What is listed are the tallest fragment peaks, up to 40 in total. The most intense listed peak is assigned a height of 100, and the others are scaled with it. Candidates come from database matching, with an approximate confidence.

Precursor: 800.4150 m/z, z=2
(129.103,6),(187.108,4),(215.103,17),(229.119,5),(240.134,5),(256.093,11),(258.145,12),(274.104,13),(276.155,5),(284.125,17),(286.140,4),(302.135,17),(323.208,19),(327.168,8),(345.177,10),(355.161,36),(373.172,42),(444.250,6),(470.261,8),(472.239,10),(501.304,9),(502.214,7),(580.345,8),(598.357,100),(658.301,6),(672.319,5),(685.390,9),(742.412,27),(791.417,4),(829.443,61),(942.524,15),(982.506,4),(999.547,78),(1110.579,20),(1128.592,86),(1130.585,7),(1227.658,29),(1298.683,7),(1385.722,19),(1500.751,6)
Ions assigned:
ion	m/z
y2 +EK	276.155
y4 +PK	501.304
y5 +P	598.357
y6 +S	685.390
y7 +G	742.412
y8 +S	829.443
y9 +L	942.524
y10 +G	999.547
y11 +E	1128.592
y12 +V	1227.658
y13 +A	1298.683
y14 +S	1385.722
y15 +D	1500.751
b2 +VD	215.103
b3 +S	302.135
b4 +A	373.172
b5 +V	472.239
b7 +EG	658.301
y1-H2O	129.103
y2-H2O	258.145
y5-H2O	580.345
y11-H2O	1110.579
b3-H2O	284.125
b4-H2O	355.161
a2	187.108
a4	345.177
parent-H2O++	791.417
internal VE	229.119
internal DSA-H2O	256.093
internal DSA	274.104
internal VEG	286.140
internal PPK	323.208
First choice: VDSAVEGLSGSPPKEK
How sure: very strong, 99%
PTMs: none
Formula: C68H114N18O26
Monoisotopic mass: 1598.8152 Da
Precursor error: +0.2 ppm
Matched intensity: 93%
Bond coverage: 13 of 15
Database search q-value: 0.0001
From protein: DUF6699 domain-containing protein (BJF96_g31, A0A2J8EHD7)
Position in protein: 8-23
Species: Verticillium dahliae

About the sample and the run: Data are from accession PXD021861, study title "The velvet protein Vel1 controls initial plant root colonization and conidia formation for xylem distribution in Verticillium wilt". The sample under study is from Verticillium dahliae JR2. Recorded for this sample: strain: JR2; material: mycelium; medium: potato dextrose medium; time: 72 h growth; extract: GFP-Trap affinity pull-down. The peptides result from digestion with trypsin. Acquisition instrument: Q Exactive HF. Fragments with a clear isotope pattern were recalculated as singly charged ions.